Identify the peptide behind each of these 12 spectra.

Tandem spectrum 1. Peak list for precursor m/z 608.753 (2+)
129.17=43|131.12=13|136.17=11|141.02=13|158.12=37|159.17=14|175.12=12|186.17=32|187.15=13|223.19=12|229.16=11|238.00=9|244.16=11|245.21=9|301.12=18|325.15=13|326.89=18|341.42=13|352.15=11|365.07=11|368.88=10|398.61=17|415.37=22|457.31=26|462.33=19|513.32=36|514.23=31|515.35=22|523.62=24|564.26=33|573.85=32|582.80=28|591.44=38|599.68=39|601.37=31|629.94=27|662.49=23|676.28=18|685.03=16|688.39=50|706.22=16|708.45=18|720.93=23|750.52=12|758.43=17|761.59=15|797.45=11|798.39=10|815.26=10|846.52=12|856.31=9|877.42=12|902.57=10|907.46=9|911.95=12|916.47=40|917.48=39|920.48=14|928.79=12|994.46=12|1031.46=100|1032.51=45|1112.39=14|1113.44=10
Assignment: NADC[+125.0477]SSGPGQR [strong, 90%]
Ion assignments: 1031.46 y(9) | 688.39 y(7) | 1032.51 y(9) iso1 | 916.47 y(8) | 599.68 precursor-18^2 | 158.12 a(2) | 186.17 b(2) | 601.37 y(6) | 457.31 y(4) | 301.12 b(3) | 175.12 y(1)

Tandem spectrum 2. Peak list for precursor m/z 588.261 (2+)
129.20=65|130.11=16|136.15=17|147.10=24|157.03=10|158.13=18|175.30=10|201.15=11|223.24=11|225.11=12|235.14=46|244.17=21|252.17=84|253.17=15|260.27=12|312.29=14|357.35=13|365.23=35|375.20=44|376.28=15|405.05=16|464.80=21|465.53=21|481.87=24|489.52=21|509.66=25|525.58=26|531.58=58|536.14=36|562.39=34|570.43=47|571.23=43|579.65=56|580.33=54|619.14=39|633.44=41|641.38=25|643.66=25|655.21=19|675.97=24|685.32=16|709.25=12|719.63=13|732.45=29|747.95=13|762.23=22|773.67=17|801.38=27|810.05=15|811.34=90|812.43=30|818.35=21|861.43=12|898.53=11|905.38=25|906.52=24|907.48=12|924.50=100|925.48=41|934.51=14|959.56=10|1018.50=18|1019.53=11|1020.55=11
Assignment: NHLGSYEC[+125.0477]K [strong, 90%]
Ion assignments: 924.50 y(7) | 811.34 y(6) | 252.17 b(2) | 129.20 y(1)-18 | 531.58 y(8)^2 | 579.65 precursor-18^2 | 235.14 b(2)-17 | 375.20 y(2) | 925.48 y(7) iso1 | 365.23 b(3) | 812.43 y(6) iso1 | 801.38 b(7) | 147.10 y(1) | 136.15 immonium Y | 376.28 y(2) iso1

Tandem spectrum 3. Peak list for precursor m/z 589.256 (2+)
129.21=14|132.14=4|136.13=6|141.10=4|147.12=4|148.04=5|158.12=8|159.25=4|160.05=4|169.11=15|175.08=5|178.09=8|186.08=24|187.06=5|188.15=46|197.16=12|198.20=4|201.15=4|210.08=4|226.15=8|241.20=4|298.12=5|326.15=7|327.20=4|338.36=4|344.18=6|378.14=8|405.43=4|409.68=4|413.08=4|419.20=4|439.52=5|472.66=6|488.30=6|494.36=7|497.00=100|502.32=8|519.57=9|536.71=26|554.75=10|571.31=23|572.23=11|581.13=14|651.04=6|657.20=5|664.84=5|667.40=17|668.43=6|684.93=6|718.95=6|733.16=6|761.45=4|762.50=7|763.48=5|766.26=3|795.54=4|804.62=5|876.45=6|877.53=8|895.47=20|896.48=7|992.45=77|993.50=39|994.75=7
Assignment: GQPC[+125.0477]SQNYR [strong, 90%]
Ion assignments: 497.00 y(7)^2 | 992.45 y(7) | 993.50 y(7) iso1 | 186.08 b(2) | 895.47 y(6) | 667.40 y(5) | 169.11 b(2)-17 | 877.53 y(6)-18 | 896.48 y(6) iso1 | 136.13 immonium Y | 668.43 y(5) iso1 | 175.08 y(1) | 338.36 y(2)

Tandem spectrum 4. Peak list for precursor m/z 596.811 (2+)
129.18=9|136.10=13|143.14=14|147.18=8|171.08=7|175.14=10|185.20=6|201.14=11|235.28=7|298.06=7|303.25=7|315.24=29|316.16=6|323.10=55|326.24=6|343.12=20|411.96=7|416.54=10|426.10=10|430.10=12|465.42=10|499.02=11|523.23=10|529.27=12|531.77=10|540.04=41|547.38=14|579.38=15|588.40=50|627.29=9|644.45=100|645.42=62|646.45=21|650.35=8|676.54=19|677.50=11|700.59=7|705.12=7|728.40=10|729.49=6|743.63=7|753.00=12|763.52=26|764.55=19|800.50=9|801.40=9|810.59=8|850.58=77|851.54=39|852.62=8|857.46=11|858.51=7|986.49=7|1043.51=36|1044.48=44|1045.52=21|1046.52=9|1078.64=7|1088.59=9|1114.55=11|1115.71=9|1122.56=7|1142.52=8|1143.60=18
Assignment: NC[+125.0477]SSFLIKR [strong, 90%]
Ion assignments: 850.58 y(7) | 540.04 y(8)^2 | 851.54 y(7) iso1 | 315.24 a(2) | 763.52 y(6) | 343.12 b(2) | 676.54 y(5) | 529.27 y(4) | 430.10 b(3) | 677.50 y(5) iso1 | 426.10 y(7)^2 | 416.54 y(3) | 175.14 y(1) | 411.96 b(3)-18 | 1078.64 y(8) | 303.25 y(2) | 326.24 b(2)-17

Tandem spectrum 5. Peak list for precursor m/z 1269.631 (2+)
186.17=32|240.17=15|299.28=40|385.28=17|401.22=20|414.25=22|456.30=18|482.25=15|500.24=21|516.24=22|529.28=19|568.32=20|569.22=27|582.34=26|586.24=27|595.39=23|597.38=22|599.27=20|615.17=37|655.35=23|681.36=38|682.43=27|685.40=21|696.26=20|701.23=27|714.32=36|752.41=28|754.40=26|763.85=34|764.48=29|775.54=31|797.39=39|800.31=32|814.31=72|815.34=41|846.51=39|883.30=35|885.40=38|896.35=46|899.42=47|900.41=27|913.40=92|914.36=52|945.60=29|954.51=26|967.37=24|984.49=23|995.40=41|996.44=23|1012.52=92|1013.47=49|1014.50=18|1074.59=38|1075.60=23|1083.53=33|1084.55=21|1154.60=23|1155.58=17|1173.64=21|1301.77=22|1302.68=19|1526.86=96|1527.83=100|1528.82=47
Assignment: NAIDDGC[+125.0477]VVPGAGAVEVAMAEALIK [strong, 90%]
Ion assignments: 1527.83 y(16) iso1 | 1526.86 y(16) | 913.40 b(8) | 1012.52 b(9) | 814.31 b(7) | 914.36 b(8) iso1 | 1013.47 b(9) iso1 | 896.35 b(8)-17 | 995.40 b(9)-17 | 815.34 b(7) iso1 | 299.28 b(3) | 797.39 b(7)-17 | 846.51 y(8) | 885.40 a(8) | 1074.59 y(10) | 763.85 y(16)^2 | 186.17 b(2) | 775.54 y(7) | 945.60 y(9) | 569.22 b(6)-17 | 586.24 b(6) | 1075.60 y(10) iso1 | 996.44 b(9)-17 iso1 | 984.49 a(9) | 1301.77 y(13) | 414.25 b(4) | 1173.64 y(11) | 568.32 b(6)-18 | 529.28 b(5) | 1302.68 y(13) iso1

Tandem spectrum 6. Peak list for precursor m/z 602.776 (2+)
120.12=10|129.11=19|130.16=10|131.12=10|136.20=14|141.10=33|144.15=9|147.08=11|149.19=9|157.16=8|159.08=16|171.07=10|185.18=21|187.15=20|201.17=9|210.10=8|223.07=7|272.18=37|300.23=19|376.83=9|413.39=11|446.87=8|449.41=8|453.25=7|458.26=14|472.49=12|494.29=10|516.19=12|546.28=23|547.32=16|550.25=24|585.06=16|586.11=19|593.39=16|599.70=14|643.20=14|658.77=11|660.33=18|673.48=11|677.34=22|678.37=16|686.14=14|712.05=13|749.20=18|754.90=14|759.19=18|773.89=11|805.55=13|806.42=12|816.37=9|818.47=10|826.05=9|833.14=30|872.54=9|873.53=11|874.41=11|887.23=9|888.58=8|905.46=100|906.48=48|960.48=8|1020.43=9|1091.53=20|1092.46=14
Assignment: LWC[+125.0477]TYHEK [strong, 90%]
Ion assignments: 905.46 y(6) | 906.48 y(6) iso1 | 272.18 a(2) | 546.28 y(7)^2 | 677.34 y(5) | 1091.53 y(7) | 129.11 y(1)-18 | 300.23 b(2) | 660.33 y(5)-17 | 159.08 immonium W | 136.20 immonium Y | 1092.46 y(7) iso1 | 413.39 y(3) | 147.08 y(1) | 888.58 y(6)-17 | 453.25 y(6)^2

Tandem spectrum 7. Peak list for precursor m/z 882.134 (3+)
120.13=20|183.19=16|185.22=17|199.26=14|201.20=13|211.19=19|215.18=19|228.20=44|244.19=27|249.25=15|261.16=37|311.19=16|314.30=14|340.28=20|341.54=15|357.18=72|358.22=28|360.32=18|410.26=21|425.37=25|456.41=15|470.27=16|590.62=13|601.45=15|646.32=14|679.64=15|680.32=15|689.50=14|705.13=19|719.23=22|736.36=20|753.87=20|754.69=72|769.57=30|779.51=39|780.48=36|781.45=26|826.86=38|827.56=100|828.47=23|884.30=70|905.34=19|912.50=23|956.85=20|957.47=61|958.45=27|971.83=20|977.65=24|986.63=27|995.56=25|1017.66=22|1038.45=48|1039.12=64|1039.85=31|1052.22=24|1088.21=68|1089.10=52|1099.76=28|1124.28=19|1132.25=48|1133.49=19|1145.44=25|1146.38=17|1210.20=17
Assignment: INEIVYFLPFC[+125.0477]HSELIQLVNK [strong, 90%]
Ion assignments: 827.56 y(7) | 357.18 b(3) | 1088.21 y(17)^2 | 957.47 y(15)^2 | 1038.45 y(16)^2 | 228.20 b(2) | 826.86 y(13)^2 | 261.16 y(2) | 769.57 y(12)-18^2 | 828.47 y(7) iso1 | 120.13 immonium F | 211.19 b(2)-17 | 705.13 y(11)^2 | 360.32 y(3) | 470.27 b(4) | 601.45 y(5)

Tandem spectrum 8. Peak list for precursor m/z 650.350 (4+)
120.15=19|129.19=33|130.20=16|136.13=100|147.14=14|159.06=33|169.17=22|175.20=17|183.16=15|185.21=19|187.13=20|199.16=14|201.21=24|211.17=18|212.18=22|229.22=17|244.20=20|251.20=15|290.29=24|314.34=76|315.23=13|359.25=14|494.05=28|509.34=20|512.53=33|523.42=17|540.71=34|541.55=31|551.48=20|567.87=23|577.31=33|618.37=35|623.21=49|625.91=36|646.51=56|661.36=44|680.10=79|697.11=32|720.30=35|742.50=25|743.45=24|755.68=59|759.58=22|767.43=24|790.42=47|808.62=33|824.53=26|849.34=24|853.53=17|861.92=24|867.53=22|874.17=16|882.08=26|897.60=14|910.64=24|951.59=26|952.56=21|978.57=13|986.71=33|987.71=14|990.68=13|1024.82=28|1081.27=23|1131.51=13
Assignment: KPLVLC[+125.0477]GDLNVAHEEIDLRNPK [strong, 90%]
Ion assignments: 314.34 y(5)^2 | 661.36 y(11)^2 | 625.91 y(10)^2 | 129.19 y(1)-18 | 986.71 b(17)^2 | 512.53 y(13)^3 | 1024.82 y(17)^2 | 951.59 b(8) | 824.53 y(14)^2 | 882.08 y(15)^2 | 742.50 y(6) | 910.64 y(16)^2 | 1081.27 y(18)^2 | 551.48 b(5) | 244.20 y(2) | 523.42 a(5) | 147.14 y(1)

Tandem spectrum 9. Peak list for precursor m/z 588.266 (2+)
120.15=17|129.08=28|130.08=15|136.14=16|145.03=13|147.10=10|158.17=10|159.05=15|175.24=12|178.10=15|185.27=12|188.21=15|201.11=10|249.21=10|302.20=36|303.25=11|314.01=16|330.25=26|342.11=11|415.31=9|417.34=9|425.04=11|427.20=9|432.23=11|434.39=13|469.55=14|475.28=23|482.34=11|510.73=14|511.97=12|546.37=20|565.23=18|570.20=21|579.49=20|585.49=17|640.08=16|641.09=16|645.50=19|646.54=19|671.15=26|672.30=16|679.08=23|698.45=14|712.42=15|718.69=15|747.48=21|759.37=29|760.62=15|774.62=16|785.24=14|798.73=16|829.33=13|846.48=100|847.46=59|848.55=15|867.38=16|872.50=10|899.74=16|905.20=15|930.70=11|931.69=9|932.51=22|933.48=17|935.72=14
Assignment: TC[+125.0477]SNVNWAR [strong, 90%]
Ion assignments: 846.48 y(7) | 847.46 y(7) iso1 | 302.20 a(2) | 759.37 y(6) | 330.25 b(2) | 546.37 y(4) | 579.49 precursor-18^2 | 645.50 y(5) | 159.05 immonium W | 175.24 y(1) | 432.23 y(3) | 158.17 y(1)-17 | 417.34 b(3)

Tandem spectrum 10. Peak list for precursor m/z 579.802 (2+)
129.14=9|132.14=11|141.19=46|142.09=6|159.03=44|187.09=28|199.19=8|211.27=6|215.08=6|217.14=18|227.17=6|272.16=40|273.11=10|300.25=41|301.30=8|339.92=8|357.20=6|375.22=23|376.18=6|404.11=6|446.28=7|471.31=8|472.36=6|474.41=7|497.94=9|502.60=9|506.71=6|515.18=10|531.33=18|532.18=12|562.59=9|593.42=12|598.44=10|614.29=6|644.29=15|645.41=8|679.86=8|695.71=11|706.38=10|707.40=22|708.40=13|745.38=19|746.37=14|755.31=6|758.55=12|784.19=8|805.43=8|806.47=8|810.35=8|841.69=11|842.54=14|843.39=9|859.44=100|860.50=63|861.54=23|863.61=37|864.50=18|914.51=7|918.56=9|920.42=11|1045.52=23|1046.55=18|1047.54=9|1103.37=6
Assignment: LWNTLGVC[+125.0477]K [strong, 90%]
Ion assignments: 859.44 y(7) | 860.50 y(7) iso1 | 159.03 immonium W | 300.25 b(2) | 272.16 a(2) | 375.22 y(2) | 1045.52 y(8) | 745.38 y(6) | 531.33 y(4) | 1046.55 y(8) iso1 | 644.29 y(5) | 515.18 b(4) | 129.14 y(1)-18 | 645.41 y(5) iso1 | 474.41 y(3) | 376.18 y(2) iso1 | 357.20 y(2)-18

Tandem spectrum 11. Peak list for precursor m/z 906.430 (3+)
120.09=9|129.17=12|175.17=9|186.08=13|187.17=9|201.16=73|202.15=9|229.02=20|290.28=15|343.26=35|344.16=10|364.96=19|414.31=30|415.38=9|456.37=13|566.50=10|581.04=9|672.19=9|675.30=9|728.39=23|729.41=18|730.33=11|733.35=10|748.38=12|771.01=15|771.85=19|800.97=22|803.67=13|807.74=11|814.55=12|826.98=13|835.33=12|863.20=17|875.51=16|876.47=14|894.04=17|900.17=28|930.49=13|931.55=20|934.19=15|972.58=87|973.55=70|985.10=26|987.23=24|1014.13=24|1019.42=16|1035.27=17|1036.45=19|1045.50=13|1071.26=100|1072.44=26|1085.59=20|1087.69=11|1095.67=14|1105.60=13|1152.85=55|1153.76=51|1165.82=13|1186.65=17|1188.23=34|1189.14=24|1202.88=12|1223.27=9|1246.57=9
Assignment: DINAYNC[+125.0477]EEPTEKLPFPIIDDR [strong, 90%]
Ion assignments: 1071.26 y(17)^2 | 972.58 y(8) | 201.16 a(2) | 1152.85 y(18)^2 | 343.26 b(3) | 1188.23 y(19)^2 | 414.31 b(4) | 900.17 y(15)^2 | 1014.13 y(16)^2 | 728.39 y(6) | 229.02 b(2) | 1085.59 y(9) | 364.96 y(6)^2 | 875.51 y(7) | 771.01 y(13)^2 | 290.28 y(2) | 835.33 y(14)^2 | 120.09 immonium F | 415.38 b(4) iso1 | 1246.57 a(10) | 672.19 y(11)^2 | 175.17 y(1)

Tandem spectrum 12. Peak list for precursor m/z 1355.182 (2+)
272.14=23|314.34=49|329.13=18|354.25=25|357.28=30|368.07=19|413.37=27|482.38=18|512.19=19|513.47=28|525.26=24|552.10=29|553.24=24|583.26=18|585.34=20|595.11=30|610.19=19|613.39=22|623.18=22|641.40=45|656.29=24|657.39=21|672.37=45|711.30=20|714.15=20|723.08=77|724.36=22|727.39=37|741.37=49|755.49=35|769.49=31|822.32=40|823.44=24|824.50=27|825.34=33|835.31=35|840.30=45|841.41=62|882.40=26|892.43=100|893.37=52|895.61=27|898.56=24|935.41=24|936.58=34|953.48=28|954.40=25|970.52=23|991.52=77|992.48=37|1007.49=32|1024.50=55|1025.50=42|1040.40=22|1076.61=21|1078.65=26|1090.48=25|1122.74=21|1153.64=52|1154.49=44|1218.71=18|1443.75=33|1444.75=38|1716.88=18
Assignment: EALAQC[+125.0477]VLAEIPQQVVGYFNTYK [strong, 90%]
Ion assignments: 892.43 y(7) | 991.52 y(8) | 1024.50 b(9) | 1153.64 b(10) | 893.37 y(7) iso1 | 314.34 b(3) | 741.37 b(6) | 672.37 y(5) | 840.30 b(7) | 1154.49 b(10) iso1 | 1025.50 b(9) iso1 | 822.32 b(7)-18 | 1444.75 y(12) iso1 | 992.48 y(8) iso1 | 835.31 y(6) | 1443.75 y(12) | 1007.49 b(9)-17 | 357.28 a(4) | 953.48 b(8) | 513.47 b(5) | 1090.48 y(9) | 935.41 b(8)-18 or y(16)^2 | 525.26 y(4) | 724.36 b(6)-17 | 1218.71 y(10)

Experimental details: The sample was obtained from Homo sapiens. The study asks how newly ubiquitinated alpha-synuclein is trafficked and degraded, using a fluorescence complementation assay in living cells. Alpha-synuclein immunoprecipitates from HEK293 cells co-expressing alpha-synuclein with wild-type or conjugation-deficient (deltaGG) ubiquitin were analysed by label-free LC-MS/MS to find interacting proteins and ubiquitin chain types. Digestion enzyme: trypsin. Fragment tolerance: 0.5 m/z.